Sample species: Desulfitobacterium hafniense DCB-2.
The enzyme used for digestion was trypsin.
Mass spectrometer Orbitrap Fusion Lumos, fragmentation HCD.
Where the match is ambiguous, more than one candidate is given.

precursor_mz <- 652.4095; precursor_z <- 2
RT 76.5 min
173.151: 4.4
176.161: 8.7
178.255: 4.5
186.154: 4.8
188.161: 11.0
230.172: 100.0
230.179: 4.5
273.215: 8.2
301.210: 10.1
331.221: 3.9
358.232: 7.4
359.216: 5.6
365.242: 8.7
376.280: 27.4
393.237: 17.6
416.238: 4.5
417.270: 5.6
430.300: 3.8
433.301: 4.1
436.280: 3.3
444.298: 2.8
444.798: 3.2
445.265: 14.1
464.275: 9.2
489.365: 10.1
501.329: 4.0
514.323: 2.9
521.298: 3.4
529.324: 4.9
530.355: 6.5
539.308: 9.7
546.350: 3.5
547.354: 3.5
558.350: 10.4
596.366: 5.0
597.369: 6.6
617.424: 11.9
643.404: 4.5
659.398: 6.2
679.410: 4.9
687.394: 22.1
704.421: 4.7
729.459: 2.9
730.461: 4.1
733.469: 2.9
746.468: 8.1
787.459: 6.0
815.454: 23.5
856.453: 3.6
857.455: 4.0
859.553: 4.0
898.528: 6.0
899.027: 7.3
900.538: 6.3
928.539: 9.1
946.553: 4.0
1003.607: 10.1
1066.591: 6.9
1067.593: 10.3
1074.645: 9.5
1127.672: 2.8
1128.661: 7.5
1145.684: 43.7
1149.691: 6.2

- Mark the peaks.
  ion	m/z
y1	376.280
y2	489.365
y3	617.424
y4	746.468
y5	859.553
y7	1003.607
b1	301.210
b2	358.232
b3	445.265
b4	558.350
b5	687.394
b6	815.454
b7	928.539
a1	273.215
a3	417.270
a4	530.355
a5	659.398
a6	787.459
a7	900.538
parent-H2O²⁺	643.404
intact tag	230.172

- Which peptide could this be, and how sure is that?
  (+229.16)-AGSLEQLK(+229.16) (prob. 99%)

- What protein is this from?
  Trigger factor domain protein (Dhaf_0724, B8FW02), residues 149 to 156.

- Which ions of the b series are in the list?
  b1, b2, b3, b4, b5, b6 and b7.

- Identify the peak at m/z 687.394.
  m/z 687.394 is b5: the first 5 residues (AGSLE), charge 1+.